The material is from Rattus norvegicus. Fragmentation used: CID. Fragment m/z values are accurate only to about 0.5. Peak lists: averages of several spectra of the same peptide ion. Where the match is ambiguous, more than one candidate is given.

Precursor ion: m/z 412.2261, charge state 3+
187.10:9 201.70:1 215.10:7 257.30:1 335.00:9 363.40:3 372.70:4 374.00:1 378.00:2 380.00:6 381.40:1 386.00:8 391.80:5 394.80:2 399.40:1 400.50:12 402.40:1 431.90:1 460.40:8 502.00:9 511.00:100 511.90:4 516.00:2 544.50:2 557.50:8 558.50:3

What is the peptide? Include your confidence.
1) TLTGTTEEVKR	very high, 99%

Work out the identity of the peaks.
- y8^2+, 460.40
- y9^2+, 511.00
- b2, 215.10
- y9-H2O^2+, 502.00
- y9-H2O^3+, 335.00
- a2, 187.10